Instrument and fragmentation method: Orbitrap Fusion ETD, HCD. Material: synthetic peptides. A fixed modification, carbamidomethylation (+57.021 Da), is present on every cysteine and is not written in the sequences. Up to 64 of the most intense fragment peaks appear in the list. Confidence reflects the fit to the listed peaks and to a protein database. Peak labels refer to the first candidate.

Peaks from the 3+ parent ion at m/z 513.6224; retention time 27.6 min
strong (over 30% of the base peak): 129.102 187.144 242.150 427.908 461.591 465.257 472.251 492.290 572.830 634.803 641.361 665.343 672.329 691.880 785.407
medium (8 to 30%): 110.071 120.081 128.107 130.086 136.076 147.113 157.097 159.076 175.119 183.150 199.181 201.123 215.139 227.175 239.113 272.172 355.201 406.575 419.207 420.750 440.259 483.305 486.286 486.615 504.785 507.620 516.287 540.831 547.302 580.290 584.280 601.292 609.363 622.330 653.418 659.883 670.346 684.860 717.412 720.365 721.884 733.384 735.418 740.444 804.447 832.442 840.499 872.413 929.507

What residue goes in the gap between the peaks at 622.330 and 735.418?
A gap of 113.088 fits leucine or isoleucine (L/I), residue mass 113.084.

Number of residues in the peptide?
The peptide is 14 residues long.

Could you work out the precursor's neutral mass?
Subtract 1.00728 from the m/z and multiply the result by 3: 1537.845 Da.

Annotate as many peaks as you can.
110.07: imm H, 129.10: a2, 157.10: b2, 175.12: y1, 272.17: y2, 419.21: y3, 427.91: y11+++, 461.59: y12+++, 483.31: y4-CH4SO, 492.29: precursor-CH4SO+++, 507.62: precursor-H2O+++, 516.29: y9++, 540.83: y10-CH4SO++, 547.30: y4, 572.83: y10++, 609.36: y11-CH4SO++, 622.33: b6, 641.36: y11++, 653.42: y6-CH4SO, 659.88: y12-CH4SO++, 691.88: y12++, 717.41: y6, 735.42: b7, 740.44: y7-CH4SO, 804.45: y7

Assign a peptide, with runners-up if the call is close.
1. GVTHLNISGLKM(+15.99)PR, 99%